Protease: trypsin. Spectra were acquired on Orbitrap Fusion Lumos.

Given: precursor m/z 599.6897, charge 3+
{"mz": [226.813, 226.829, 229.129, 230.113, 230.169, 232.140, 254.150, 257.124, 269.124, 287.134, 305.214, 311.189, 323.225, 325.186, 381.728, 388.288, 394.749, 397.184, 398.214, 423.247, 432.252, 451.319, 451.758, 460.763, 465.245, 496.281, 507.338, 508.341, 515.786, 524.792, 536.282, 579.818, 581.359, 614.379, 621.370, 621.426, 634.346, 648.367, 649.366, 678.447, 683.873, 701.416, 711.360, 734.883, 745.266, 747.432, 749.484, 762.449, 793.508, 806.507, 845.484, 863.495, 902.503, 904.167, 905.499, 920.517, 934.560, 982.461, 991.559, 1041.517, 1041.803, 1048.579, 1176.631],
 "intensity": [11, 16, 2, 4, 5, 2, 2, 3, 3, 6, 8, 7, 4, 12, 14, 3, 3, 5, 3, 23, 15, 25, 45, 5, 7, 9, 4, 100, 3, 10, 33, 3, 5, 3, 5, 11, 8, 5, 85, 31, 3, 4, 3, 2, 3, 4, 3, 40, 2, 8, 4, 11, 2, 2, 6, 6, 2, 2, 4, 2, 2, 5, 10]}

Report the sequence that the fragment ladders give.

The neutral mass calculated from the precursor m/z 599.6897 and charge 3+ is 1796.047 Da.

We read the y series from the C-terminus, starting from water plus a proton (19.018):
y1 451.319: +432.301 = K(+304.21)
y2 508.341: +57.022 = G
y3 621.426: +113.085 = L/I
y4 678.447: +57.021 = G
y5 749.484: +71.037 = A
y6 806.507: +57.023 = G
y? 934.560: +128.053 = possibly Q, or A + G
The gap from the last y ion to the whole peptide (MH+) is 862.49, which corresponds to a gap, left open

b ions: N-terminus first, starting mass one proton (1.007):
b1 465.245: +464.238 = C(+57.02) with the terminal +304.21
b2 536.282: +71.037 = A
b3 649.366: +113.084 = L/I
b4 762.449: +113.083 = L/I
b5 863.495: +101.046 = T
b6 920.517: +57.022 = G
b7 991.559: +71.042 = A
b8 1048.579: +57.020 = G
b? 1176.631: +128.052 = possibly Q, or A + G
Interval from the last b ion to the full peptide (MH+ less H2O): 602.41 = a gap, left open

The match is the peptide (tmtpro)-C(cam)AIITGAGAGIGK(tmtpro). Its calculated mass is 1796.048 Da. Caveat: nothing in these steps tells L from I.

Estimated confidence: 99%
Fragment matches:
508.341 y2
649.366 b3
762.449 b4
536.282 b2
678.447 y4
451.319 y1
621.426 y3
863.495 b5
1176.631 b10
806.507 y6
305.214 cleaved tag
465.245 b1
920.517 b6
287.134 internal TGAG
621.370 a3
1048.579 b8
230.113 internal TGA
845.484 b5-H2O
991.559 b7
749.484 y5
257.124 internal GAGA
934.560 y8
902.503 b6-H2O